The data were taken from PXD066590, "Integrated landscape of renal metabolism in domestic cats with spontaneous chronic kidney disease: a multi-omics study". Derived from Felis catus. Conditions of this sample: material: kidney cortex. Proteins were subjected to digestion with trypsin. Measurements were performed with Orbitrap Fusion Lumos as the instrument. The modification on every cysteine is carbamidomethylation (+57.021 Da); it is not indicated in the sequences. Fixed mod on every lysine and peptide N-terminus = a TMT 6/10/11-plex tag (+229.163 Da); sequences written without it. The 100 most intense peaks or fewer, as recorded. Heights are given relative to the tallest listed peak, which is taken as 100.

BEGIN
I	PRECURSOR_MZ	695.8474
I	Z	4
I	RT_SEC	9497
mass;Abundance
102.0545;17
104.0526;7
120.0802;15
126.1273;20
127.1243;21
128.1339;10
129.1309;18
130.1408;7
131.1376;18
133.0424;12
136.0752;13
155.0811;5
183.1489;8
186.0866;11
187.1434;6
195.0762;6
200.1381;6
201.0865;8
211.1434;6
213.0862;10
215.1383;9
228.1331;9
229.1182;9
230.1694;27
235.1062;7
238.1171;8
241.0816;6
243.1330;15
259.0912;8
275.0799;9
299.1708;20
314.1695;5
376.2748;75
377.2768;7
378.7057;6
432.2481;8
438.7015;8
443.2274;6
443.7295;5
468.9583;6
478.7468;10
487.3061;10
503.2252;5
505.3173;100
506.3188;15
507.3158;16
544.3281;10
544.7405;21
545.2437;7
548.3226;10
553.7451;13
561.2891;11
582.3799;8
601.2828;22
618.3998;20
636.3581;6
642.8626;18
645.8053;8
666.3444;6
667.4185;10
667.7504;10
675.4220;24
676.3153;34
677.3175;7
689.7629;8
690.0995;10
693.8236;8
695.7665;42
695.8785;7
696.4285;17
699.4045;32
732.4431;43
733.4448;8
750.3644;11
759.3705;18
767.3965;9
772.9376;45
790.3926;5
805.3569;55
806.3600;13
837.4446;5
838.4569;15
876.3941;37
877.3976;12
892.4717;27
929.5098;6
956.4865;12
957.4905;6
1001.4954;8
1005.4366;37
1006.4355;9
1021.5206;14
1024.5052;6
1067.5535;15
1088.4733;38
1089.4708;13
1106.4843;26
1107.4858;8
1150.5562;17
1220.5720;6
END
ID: MAEDEAETIANLIEECGGLEK (very strong)
Modifications: only the fixed ones
Chemical formula: C111[13C]8H196N26[15N]2O43S2
Calculated monoisotopic mass: 2779.3662 Da
Precursor error: -2.0 ppm
Bonds covered: 15 of 20
Protein's organism: Felis catus
Residues whose order the peaks leave open: M1-A2, I9-I13
Labelled peaks: y1 at 376.2748, y2 at 505.3173, y3 at 618.3998, y4 at 675.4220, y5 at 732.4431, y6 at 892.4717, y7 at 1021.5206, y8 at 1150.5562, b2 at 432.2481, b3 at 561.2891, b4 at 676.3153, b5 at 805.3569, b6 at 876.3941, b7 at 1005.4366, b8 at 1106.4843, y2-H2O at 487.3061, b8-H2O at 1088.4733, internal AN at 186.0866, internal TI-CO at 187.1434, internal NL-CO at 200.1381, internal AE at 201.0865, internal TI at 215.1383, internal NL at 228.1331, internal EE-H2O at 241.0816, internal IE at 243.1330, internal EE at 259.0912, internal CGG at 275.0799, internal IAN at 299.1708, E immonium at 102.0545, M immonium at 104.0526, C(cam) immonium at 133.0424, cleaved tag at 230.1694, reporter ion at 126.1273, reporter ion at 127.1243, reporter ion at 128.1339, reporter ion at 129.1309, reporter ion at 130.1408, reporter ion at 131.1376, y1 isotope at 377.2768, y2 isotope at 506.3188, b4 isotope at 677.3175, y5 isotope at 733.4448, b5 isotope at 806.3600, b6 isotope at 877.3976, b7 isotope at 1006.4355, b8-H2O isotope at 1089.4708, b8 isotope at 1107.4858